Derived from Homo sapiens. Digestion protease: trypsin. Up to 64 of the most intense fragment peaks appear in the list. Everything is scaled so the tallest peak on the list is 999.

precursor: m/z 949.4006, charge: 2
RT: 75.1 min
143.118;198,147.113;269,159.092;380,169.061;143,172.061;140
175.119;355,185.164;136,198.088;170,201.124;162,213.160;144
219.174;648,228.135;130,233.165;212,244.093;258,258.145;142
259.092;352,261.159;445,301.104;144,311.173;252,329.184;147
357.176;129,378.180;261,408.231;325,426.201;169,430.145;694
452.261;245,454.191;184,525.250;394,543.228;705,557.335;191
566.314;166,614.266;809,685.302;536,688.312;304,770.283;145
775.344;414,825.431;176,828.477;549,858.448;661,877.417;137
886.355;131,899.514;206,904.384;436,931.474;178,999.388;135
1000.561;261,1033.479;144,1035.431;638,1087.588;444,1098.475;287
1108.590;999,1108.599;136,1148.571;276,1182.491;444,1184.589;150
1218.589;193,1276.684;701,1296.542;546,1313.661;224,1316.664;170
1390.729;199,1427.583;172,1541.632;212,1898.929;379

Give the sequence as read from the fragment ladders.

Charge 2+ and m/z 949.4006 put the neutral mass of the precursor at 1896.787 Da.

The y ions, taken from the C-terminus, build up from water plus a proton (19.018):
y1 147.113: +128.095 = K
y3 378.180: +231.067 = tentatively A + C(+57.02), order unknown
y4 525.250: +147.070 = F
y5 688.312: +163.062 = Y
y6 775.344: +87.032 = S
y7 904.384: +129.040 = E
y8 1035.431: +131.047 = M
y9 1182.491: +147.060 = F
y10 1296.542: +114.051 = N
y11 1427.583: +131.041 = M
y12 1541.632: +114.049 = N
From the final y ion to the full peptide (MH+): 356.16 = a gap, left open

b ions read from the N-terminal end; the starting point is a proton (1.007):
b ion 244.093: +243.086 = tentatively D + Q, or E + N, or G + W, order unknown
b ion 357.176: +113.083 = L/I

Sequence with mass gaps: [243.086]LNMNFMESYF[231.067]K. Mass does not tell L from I, so L stands for either.

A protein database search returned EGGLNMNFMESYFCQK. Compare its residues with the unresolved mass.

243.086: EGG, 243.086 by calculation
231.067: CQ, 231.068 by calculation
Its calculated mass is 1896.784 Da, and the precursor gives 1896.787.

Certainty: 99%
Peaks accounted for:
147.113,y1
169.061,b2-H2O
228.135,internal-GGL
244.093,b3
258.145,y2-NH3
329.184,a4
357.176,b4
378.180,y3
454.191,b5-NH3
525.250,y4
688.312,y5
775.344,y6
904.384,y7
1035.431,y8
1182.491,y9
1296.542,y10
1427.583,y11
1541.632,y12